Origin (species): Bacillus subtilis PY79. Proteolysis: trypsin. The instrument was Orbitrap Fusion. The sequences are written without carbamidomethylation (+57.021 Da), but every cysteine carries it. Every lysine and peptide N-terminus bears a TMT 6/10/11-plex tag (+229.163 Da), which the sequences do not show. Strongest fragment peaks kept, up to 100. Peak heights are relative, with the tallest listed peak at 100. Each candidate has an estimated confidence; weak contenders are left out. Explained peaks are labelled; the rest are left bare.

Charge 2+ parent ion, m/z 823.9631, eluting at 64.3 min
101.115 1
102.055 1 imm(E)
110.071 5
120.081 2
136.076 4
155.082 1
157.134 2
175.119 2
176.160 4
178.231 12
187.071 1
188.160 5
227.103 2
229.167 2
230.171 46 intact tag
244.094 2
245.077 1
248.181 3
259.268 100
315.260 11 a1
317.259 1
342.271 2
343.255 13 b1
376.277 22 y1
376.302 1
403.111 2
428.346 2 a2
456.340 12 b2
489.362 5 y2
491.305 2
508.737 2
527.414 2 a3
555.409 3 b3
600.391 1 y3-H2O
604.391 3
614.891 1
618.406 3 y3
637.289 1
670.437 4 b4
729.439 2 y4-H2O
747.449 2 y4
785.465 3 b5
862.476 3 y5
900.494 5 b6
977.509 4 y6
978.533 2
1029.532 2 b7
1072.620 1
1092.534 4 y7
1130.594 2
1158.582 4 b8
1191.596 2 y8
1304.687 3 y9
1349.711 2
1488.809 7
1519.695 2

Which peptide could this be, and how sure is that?
- ILVDDDEELK, probability 0.99

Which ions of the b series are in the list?
b1, b2, b3, b4, b5, b6, b7 and b8.

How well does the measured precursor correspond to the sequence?
The calculated m/z is 823.9663, so the error is -3.9 ppm.

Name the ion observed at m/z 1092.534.
m/z 1092.534 is identified as y7, representing the last 7 residues (DDDEELK), charge 1+.

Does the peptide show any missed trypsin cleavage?
None.